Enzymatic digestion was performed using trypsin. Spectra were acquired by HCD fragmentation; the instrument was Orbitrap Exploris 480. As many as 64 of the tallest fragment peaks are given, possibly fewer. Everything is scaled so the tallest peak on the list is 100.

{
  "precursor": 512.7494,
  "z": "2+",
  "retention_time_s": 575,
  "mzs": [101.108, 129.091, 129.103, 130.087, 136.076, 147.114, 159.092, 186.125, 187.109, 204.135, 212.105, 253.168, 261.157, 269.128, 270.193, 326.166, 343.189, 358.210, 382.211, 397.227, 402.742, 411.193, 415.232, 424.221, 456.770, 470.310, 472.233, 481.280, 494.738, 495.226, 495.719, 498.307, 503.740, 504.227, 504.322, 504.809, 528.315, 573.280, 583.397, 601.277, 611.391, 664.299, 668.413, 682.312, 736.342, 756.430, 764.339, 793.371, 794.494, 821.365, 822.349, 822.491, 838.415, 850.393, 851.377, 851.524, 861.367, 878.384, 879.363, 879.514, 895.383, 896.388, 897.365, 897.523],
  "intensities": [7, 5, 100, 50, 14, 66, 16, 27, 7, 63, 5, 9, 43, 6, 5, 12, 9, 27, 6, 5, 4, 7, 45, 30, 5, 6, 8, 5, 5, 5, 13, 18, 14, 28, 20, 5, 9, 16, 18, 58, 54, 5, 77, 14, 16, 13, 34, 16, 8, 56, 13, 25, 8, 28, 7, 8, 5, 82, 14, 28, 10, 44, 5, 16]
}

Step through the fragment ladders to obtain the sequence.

Precursor at m/z 512.7494 and 2+, hence neutral mass 1023.484 Da.

y ions read from the C-terminal end; the starting point is water plus a proton (19.018):
y1 147.114: +128.096 = K
y2 204.135: +57.021 = G
y3 261.157: +57.022 = G
y4 424.221: +163.064 = Y
y6 682.312: +258.091 = maybe E + E
y7 838.415: +156.103 = R
Taking the last y ion from MH+ leaves 186.08 = W

The b-ion series, read from the N-terminus, with a start of 1.007 (one proton):
b2 343.189: +342.182 = a mass that would fit R + W
b3 472.233: +129.044 = E
b4 601.277: +129.044 = E
b5 764.339: +163.062 = Y
b6 821.365: +57.026 = G
b7 878.384: +57.019 = G
From the final b ion to the full peptide (MH+, water subtracted): 128.10 = K

Matched peptide: WREEYGGK. Calculated mass: 1023.477 Da.

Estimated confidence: 99%
Explained peaks: 129.103 [y1-H2O]; 878.384 [b7]; 147.114 [y1]; 204.135 [y2]; 601.277 [b4]; 821.365 [b6]; 130.087 [y1-NH3]; 261.157 [y3]; 764.339 [b5]; 424.221 [y4]; 850.393 [a7]; 186.125 [y2-H2O]; 159.092 [immonium W]; 793.371 [a6]; 573.280 [a4]; 736.342 [a5]; 136.076 [immonium Y]; 682.312 [y6]; 503.740 [precursor-H2O²⁺]; 326.166 [b2-NH3]; 343.189 [b2]; 472.233 [b3]; 838.415 [y7]; 187.109 [y2-NH3]; 101.108 [immonium K]; 411.193 [y7-NH3²⁺]; 664.299 [y6-H2O]
Another precursor seems to contribute: IREVIGPGGK/2 at m/z 513.31, with 270.193 [b2]; 358.210 [y4]; 415.232 [y5]; 498.307 [b4]; 528.315 [y6]; 611.391 [b5]; 668.413 [b6]; 756.430 [y8]; 822.491 [b8]; 879.514 [b9]